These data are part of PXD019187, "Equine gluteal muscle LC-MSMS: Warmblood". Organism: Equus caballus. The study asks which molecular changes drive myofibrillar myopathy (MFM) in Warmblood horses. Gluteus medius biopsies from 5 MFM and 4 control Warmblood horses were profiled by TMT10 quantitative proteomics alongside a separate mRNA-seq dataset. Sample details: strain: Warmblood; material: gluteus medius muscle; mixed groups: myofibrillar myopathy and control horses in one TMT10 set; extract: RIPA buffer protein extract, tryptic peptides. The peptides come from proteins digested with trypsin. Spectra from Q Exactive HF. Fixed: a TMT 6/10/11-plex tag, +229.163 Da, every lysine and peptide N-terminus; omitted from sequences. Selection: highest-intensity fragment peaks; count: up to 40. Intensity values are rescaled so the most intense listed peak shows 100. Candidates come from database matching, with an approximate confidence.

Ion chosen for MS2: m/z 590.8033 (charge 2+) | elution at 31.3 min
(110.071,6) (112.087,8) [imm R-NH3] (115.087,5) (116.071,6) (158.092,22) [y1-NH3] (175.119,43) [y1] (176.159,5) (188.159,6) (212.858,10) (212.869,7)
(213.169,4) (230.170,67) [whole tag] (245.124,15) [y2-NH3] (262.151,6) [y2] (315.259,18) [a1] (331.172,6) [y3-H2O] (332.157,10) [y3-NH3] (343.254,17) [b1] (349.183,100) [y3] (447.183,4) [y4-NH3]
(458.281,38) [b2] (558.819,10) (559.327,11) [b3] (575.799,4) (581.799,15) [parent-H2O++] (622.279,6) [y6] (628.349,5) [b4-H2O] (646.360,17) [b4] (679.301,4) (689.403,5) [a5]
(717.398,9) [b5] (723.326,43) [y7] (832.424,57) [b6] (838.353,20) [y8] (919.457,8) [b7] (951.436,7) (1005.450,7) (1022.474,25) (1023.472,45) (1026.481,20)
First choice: IDTSADSSR
Conf.: almost certain
Formula: C44[13C]4H82N13[15N]O20 | Precursor mass error: -1.2 ppm | Bond coverage: 8 of 8 | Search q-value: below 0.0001 | From protein: Titin (TTN, A0A5F5PKC5) | Residues: 19142-19150 | Organism: Equus caballus | Measured neutral mass: 1179.592 Da | Residues whose order the peaks leave open: none